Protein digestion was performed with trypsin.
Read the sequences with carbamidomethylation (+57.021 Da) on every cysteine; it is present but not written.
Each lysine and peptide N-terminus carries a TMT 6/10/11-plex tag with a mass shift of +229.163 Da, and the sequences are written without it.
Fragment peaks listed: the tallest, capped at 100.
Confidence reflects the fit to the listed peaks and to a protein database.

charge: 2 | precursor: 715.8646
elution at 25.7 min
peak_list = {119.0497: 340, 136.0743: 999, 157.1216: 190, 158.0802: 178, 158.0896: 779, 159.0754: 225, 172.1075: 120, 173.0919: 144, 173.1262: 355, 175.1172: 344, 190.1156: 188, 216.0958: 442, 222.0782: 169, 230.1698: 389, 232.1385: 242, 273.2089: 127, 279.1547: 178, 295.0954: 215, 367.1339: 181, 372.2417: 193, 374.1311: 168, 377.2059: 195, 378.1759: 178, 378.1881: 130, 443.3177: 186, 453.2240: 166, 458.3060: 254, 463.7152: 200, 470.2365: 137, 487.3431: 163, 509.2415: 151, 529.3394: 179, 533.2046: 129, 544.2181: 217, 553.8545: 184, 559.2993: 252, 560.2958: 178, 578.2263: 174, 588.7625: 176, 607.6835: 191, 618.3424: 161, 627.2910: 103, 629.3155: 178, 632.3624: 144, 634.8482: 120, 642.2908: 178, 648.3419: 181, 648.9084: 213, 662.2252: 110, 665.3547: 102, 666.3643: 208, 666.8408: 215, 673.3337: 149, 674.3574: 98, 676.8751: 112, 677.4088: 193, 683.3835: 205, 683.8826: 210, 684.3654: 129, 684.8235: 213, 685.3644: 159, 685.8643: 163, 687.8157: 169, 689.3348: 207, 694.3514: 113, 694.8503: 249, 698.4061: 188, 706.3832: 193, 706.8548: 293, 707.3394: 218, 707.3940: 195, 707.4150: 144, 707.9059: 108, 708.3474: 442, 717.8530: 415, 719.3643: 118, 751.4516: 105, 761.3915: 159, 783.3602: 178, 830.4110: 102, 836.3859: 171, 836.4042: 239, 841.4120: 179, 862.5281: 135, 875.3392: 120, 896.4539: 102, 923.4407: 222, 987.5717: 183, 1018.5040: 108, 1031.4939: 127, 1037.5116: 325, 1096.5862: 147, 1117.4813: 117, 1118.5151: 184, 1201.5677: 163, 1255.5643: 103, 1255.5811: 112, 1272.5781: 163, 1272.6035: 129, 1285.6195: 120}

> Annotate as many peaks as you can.
| m/z | ion |
|---|---|
| 136.0743 | immonium Y |
| 158.0896 | y1-NH3 |
| 175.1172 | y1 |
| 216.0958 | int GTG |
| 230.1698 | cleaved tag |
| 232.1385 | y2 |
| 378.1759 | y3-NH3 |
| 559.2993 | b4 |
| 706.8548 | prec-H2O^2+ |
| 707.3394 | prec-NH3^2+ |
| 836.4042 | b7 |
| 923.4407 | b8 |
| 1018.5040 | b9-H2O |

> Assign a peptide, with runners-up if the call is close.
GNGTGGYSIYGR (prob. 0.99)